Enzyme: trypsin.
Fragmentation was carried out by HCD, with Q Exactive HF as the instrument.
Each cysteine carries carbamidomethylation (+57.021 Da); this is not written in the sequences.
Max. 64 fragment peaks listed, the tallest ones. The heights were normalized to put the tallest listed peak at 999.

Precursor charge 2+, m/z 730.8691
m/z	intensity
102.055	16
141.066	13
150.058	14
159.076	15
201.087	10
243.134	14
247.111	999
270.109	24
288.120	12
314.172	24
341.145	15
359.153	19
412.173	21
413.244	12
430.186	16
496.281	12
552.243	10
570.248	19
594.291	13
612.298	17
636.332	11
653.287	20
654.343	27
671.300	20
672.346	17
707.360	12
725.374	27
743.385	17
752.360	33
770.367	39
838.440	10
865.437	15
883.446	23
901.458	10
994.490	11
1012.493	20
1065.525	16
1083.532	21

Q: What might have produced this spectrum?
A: GTEAAGTTVLEAIPM - confident, 99%

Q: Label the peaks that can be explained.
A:
102.055	imm. E
141.066	b(2)-H2O
150.058	y(1)
159.076	b(2)
201.087	internal-EA
243.134	internal-LE
247.111	y(2)
270.109	b(3)-H2O
288.120	b(3)
314.172	internal-LEA
341.145	b(4)-H2O
359.153	b(4)
430.186	b(5)
570.248	b(7)-H2O
671.300	b(8)-H2O
770.367	b(9)-H2O
883.446	b(10)-H2O
901.458	b(10)
1012.493	b(11)-H2O
1083.532	b(12)-H2O

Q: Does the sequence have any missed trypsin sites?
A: No.

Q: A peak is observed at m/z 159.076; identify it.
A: You are looking at b(2) at m/z 159.076, which corresponds to the first 2 residues (GT), charge 1+.